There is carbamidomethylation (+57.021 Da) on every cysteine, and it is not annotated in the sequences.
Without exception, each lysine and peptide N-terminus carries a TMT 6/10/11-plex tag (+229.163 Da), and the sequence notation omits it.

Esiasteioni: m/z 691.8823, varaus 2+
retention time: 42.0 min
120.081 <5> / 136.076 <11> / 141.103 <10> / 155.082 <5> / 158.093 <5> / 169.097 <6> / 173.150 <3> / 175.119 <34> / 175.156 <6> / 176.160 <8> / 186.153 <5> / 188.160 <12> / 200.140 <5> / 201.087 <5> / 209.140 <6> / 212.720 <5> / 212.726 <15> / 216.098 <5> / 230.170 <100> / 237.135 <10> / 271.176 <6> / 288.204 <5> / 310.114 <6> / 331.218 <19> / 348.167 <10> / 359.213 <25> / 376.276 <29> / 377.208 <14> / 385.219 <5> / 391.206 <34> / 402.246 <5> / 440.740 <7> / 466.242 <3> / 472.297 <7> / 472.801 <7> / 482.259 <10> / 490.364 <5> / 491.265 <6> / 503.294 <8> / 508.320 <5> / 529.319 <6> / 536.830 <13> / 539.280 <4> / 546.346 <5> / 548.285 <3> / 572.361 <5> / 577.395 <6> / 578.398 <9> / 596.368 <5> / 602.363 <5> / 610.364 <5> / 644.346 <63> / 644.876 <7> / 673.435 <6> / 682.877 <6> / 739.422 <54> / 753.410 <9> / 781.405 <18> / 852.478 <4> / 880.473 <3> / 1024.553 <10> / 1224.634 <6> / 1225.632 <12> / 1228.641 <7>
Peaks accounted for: y1 +R 175.119, y2 +L 288.204, y3 +N 402.246, y4 +T 503.294, y5 +V 602.363, y6 +H 739.422, y9 +LGD 1024.553, b1 +E 359.213, b2 +L 472.297, b3 +G 529.319, b4 +D 644.346, b5 +H 781.405, b5²⁺ 391.206, b6 +V 880.473, b6²⁺ 440.740, b7²⁺ +T 491.265, b8²⁺ +N 548.285, y1-NH3 158.093, y2-NH3 271.176, y3-NH3 385.219, b7-H2O²⁺ 482.259, b8-H2O²⁺ 539.280, a1 331.218, a5 753.410, a6 852.478, parent-H2O²⁺ 682.877, int(HV-CO) 209.140, int(TN) 216.098, int(HV) 237.135, int(GDH) 310.114, intact tag 230.170
Shortlist: {"ELGDHVTNLR": 0.99}
Calculated mass: 1381.7517 Da
Explained intensity: 65%
Bonds covered: 9 of 9
Protein: Ferritin heavy chain (Fth1, P09528)
Protein positions: 148-157
Observed mass: 1381.750 Da

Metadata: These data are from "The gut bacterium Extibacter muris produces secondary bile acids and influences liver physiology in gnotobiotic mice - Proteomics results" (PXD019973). The sample material stems from Mus musculus. Experimental condition: material: liver. Digestion of the proteins employed trypsin. Acquisition was done on Q Exactive HF.